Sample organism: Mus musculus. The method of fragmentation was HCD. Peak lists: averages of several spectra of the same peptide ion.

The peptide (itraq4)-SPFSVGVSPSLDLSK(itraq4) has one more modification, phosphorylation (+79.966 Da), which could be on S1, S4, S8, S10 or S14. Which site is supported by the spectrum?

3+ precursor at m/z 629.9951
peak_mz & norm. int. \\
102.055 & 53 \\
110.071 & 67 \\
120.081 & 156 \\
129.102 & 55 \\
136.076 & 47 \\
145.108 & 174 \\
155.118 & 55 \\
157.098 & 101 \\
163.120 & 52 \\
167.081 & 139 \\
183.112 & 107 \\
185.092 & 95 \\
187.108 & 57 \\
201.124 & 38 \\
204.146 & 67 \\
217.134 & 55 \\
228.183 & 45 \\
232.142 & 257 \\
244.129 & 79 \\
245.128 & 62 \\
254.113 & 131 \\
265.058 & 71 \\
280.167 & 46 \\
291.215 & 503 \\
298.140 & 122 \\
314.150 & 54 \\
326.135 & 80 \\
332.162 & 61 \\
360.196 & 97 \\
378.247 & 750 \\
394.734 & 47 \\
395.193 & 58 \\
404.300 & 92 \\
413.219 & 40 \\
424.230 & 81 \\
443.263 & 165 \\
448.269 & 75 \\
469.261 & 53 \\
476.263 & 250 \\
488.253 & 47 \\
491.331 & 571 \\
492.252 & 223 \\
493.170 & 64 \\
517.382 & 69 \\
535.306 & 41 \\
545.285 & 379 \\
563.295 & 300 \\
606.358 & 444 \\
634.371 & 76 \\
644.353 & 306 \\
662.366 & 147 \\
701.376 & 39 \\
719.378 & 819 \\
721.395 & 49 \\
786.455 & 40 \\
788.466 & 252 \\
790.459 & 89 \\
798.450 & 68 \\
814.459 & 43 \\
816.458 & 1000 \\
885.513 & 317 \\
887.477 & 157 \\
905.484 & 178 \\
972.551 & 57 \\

The modification is assigned to S10: (itraq4)-SPFSVGVSPS(ph)LDLSK(itraq4). Checked against y7^2 at 492.252 and b8 at 905.484: S10 fits, no fit for S8. Putting the modification on S10 matches y2 at 378.247, y3 at 491.331 and y4 at 606.358; putting it on S14 does not. What is seen for y7^2 at 492.252, b4 at 563.295 and b6 at 719.378 fits S10 and does not fit S4.

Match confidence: 99%
Ion assignments:
120.08  Imm-F
129.10  int. VG-28
145.11  tag ion
157.10  int. VG
167.08  int. SP-18
183.11  int. LS-18
185.09  int. SP
187.11  int. SV
201.12  int. LS
204.15  a1
217.13  int. PF-28
232.14  b1
244.13  int. SVG
245.13  int. PF
265.06  int. PS(ph)
291.22  y1
314.15  int. PFS-18
332.16  int. PFS
378.25  y2
394.73  y6-98^2
443.26  y7-98^2
448.27  a3
476.26  b3
488.25  int. PFSVG
491.33  y3
492.25  y7^2
493.17  int. PS(ph)LD
535.31  a4
545.29  b4-18
563.30  b4
606.36  y4
634.37  a5
644.35  b5-18
662.37  b5
701.38  b6-18
719.38  b6
788.47  y6-98
885.51  y7-98
887.48  b8-18
905.48  b8
972.55  y8-98